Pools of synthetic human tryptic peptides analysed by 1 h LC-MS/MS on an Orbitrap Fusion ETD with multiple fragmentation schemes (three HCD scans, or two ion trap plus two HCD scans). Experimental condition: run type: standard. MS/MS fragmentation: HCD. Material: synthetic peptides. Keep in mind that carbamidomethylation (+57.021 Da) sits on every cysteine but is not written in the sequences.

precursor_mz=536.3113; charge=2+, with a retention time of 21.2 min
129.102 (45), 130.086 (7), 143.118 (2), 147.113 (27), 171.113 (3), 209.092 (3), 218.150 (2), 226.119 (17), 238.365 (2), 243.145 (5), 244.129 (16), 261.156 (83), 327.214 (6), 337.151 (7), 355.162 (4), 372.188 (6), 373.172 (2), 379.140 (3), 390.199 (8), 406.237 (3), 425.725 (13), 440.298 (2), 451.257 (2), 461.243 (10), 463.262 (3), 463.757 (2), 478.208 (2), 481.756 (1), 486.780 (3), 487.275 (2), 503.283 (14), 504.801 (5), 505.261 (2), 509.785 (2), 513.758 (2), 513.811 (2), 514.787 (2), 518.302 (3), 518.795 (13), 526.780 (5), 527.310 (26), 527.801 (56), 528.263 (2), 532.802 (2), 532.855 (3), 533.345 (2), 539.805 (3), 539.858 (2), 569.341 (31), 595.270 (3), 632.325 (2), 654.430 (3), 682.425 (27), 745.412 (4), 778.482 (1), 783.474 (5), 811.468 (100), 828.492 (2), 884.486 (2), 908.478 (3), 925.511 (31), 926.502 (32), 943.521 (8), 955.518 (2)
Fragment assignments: y1 (147.113), y2 (261.156), y3 (390.199), y4 (503.283), y5 (632.325), y6 (745.412), y7(2+) (451.257), y8(2+) (486.780), b2 (171.113), b3 (327.214), b4 (440.298), b5 (569.341), b6 (682.425), b7 (811.468), b7(2+) (406.237), b8 (925.511), b8(2+) (463.262), y1-18 (129.102), y1-17 (130.086), y2-18 (243.145), y2-17 (244.129), y3-18 (372.188), y3-17 (373.172), y7-17 (884.486), y8-17 (955.518), b8-17 (908.478), a2 (143.118), a6 (654.430), a7 (783.474), precursor-18(2+) (527.310), precursor-17(2+) (527.801)
Likeliest peptide: VARLEIENK [near certain]
Modified residues: none
Elemental formula: C46H82N14O15
Calculated monoisotopic mass: 1070.6084 Da
Error: -0.3 ppm
Share of listed intensity explained: 76%
Precursor neutral mass: 1070.608 Da